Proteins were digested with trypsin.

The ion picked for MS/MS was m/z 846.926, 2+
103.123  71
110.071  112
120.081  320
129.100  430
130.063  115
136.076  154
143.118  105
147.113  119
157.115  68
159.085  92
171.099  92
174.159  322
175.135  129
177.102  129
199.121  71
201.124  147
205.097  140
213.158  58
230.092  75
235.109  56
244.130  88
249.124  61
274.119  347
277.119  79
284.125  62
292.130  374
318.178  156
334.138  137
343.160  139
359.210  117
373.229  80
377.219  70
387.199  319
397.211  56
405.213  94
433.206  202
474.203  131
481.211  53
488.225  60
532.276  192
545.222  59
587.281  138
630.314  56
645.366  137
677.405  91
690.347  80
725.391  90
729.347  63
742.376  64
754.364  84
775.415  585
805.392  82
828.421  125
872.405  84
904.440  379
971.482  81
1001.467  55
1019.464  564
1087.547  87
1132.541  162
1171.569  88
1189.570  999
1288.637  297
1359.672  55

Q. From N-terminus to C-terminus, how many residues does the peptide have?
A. Residue count: 17.

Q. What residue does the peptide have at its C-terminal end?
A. Lysine (K)

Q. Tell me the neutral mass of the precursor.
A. That works out to 1691.837 Da: (m/z − 1.00728) × 2.

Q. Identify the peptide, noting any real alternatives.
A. GFSLVGIDGSDIVDGNK [99%]

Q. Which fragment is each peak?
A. 1189.57 = y12, 1019.46 = y10, 904.44 = y9, 292.13 = b3, 274.12 = b3-H2O, 120.08 = imm. F, 387.20 = b4-H2O, 1288.64 = y13, 433.21 = y4, 532.28 = y5, 1132.54 = y11, 318.18 = y3, 201.12 = internal SL, 205.10 = b2, 343.16 = internal GIDG, 177.10 = a2, 828.42 = b9-H2O, 147.11 = y1, 405.21 = b4, 1171.57 = y12-H2O, 244.13 = y2-NH3, 377.22 = a4, 742.38 = y7-H2O, 213.16 = internal LV, 235.11 = internal FS

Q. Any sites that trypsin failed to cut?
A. None present.

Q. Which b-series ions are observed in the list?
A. b2, b3 and b4.

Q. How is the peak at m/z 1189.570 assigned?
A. The signal at m/z 1189.570 corresponds to y12, namely the last 12 residues (GIDGSDIVDGNK), charge 1+.

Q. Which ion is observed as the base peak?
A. Peak m/z 1189.570 -> y12: the last 12 residues (GIDGSDIVDGNK), charge 1+.